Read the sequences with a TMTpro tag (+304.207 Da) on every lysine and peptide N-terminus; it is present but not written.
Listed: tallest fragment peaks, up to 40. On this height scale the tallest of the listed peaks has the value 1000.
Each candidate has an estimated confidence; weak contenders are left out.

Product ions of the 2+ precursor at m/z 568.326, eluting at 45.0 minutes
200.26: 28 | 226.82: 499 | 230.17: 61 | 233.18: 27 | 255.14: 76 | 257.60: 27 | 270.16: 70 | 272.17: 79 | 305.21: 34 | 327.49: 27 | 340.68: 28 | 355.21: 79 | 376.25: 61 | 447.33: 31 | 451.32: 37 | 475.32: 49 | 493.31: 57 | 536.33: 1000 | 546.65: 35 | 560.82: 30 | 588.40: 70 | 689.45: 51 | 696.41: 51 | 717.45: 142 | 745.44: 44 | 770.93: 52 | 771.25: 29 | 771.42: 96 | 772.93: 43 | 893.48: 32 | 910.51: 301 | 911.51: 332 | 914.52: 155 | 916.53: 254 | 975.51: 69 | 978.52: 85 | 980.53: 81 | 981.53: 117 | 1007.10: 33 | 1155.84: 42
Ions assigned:
y2 +PR	272.17
b1 +A	376.25
b2 +V	475.32
b3 +L	588.40
b4 +E	717.45
y2-NH3	255.14
y3-CH4SO	355.21
y6-CH4SO	696.41
a2	447.33
a4	689.45
precursor-CH4SO^2	536.33
cleaved tag	305.21
Ranked matches:
1. AVLEM(ox)PR (confidence 0.90)
Modified residues: oxidation on M5 | Chemical formula: C43[13C]7H87N11[15N]2O14S | Calculated mass: 1134.6392 Da | Intensity explained: 39% | Cleavages seen: 5 of 6 | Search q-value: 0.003 | Observed mass: 1134.637 Da | Order taken from the database: P6-R7

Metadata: Protein digestion was performed with trypsin. Measurements were performed with Orbitrap Fusion Lumos as the instrument.